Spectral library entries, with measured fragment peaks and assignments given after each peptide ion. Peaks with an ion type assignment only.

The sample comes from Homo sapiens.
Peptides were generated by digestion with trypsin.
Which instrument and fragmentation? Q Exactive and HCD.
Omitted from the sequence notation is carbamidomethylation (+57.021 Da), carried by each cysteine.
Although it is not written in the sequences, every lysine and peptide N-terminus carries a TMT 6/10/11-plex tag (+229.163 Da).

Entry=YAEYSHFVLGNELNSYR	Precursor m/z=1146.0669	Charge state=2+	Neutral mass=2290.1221
# M/Z,abundance,ion
110.072,462,imm(H)
120.081,47,imm(F)
136.076,108,imm(Y)
158.092,55,y1-NH3
175.119,263,y1
225.098,38,int(SH)
230.170,999,intact tag
285.134,41,int(HF)
301.114,39,int(GNE)
338.181,54,y2
365.238,258,a1
393.233,380,b1
425.213,71,y3
436.275,100,a2
464.270,264,b2
522.230,51,y4-NH3
539.258,32,y4
565.317,154,a3
593.312,466,b3
613.806,83,b8^2+
652.341,116,y5
728.381,75,a4
756.376,178,b4
815.417,46,a5
825.398,55,b5-H2O
843.407,197,b5
980.467,104,b6
1065.531,98,y9
1127.533,62,b7
1164.598,99,y10
1311.670,87,y11
1448.729,42,y12
1535.758,49,y13
$$$$
Probability correct: 0.99

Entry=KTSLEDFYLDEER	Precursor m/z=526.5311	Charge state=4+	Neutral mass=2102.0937
# M/Z,abundance,ion
102.055,160,imm(E)
112.087,19,imm(R-NH3)
120.081,999,imm(F)
136.076,543,imm(Y)
158.092,41,y1-NH3
175.119,133,y1
201.123,31,int(SL)
227.066,172,int(ED-H2O)
229.118,40,int(LD)
230.170,332,intact tag
245.077,22,int(ED)
304.161,82,y2
388.258,53,b3^2+
433.204,78,y3
444.799,35,b4^2+
509.320,63,b5^2+
548.231,103,y4
566.833,529,b6^2+
640.368,45,b7^2+
661.314,82,y5
824.378,23,y6
$$$$
Probability correct: 0.99

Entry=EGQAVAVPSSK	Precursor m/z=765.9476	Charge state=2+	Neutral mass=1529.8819
# M/Z,abundance,ion
101.071,24,imm(Q)
230.170,999,intact tag
242.150,26,int(AVA)
331.217,296,a1
359.212,738,b1
376.275,590,y1
647.392,183,y4
686.404,42,a5
714.398,173,b5
746.459,79,y5
756.941,28,p-H2O^2+
757.438,136,p-NH3^2+
785.434,156,b6
817.497,65,y6
884.503,72,b7
1155.620,37,b10
1172.685,31,y10
$$$$
Probability correct: 0.95